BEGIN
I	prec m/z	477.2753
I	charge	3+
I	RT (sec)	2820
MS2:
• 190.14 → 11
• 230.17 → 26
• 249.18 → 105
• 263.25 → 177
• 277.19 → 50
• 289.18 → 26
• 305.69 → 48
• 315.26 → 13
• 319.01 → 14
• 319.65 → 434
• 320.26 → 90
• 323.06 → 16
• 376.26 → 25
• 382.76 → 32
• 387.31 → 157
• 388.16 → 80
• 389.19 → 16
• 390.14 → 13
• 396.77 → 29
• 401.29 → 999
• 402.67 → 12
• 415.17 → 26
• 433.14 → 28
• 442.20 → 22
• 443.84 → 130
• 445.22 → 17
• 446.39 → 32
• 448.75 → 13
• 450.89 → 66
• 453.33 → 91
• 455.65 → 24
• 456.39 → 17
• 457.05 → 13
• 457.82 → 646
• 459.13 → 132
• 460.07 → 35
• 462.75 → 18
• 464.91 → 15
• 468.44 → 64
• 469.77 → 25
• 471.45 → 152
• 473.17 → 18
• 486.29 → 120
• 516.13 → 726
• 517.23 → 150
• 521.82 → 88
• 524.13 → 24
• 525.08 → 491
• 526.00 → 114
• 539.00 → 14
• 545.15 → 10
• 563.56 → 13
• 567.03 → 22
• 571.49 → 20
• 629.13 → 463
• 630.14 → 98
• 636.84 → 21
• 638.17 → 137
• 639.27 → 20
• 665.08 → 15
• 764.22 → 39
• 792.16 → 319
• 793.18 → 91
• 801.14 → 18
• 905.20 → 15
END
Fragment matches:
230.17,y4^2
263.25,b3^2
289.18,y2
319.65,b4^2
396.77,y7^2
401.29,b5^2
453.33,y8^2
457.82,b6^2
459.13,y4
460.07,y4+i
471.45,parent-18^3
486.29,b7^2
516.13,y5
517.23,y5+i
521.82,y9^2 or b8^2
525.08,b3
526.00,b3+i
571.49,b9^2
629.13,y6
630.14,y6+i
638.17,b4
639.27,b4+i
792.16,y7
793.18,y7+i
Leading candidate: (tmt)-TGHIYLGAVNR (99%)
PTMs: a TMT 6/10/11-plex tag on the N-terminus; Elemental formula: C61[13C]4H105N18[15N]O17; Theoretical neutral mass: 1428.8040 Da; Error: +0.0 ppm; Matched intensity: 80%; Cleavages seen: 6 of 10; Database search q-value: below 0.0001; Protein: Plexin-A4 (Plxna4, Q80UG2); Residues: 59-69; Measured neutral mass: 1428.804 Da; Order taken from the database: T1-H3, A8-V9, N10-R11

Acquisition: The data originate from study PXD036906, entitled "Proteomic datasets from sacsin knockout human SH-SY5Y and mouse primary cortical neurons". Source species: Mus musculus. The proteins underwent trypsin digestion. Dissociation method: CID. Fragment masses are of low resolution, good to about 0.5 m/z.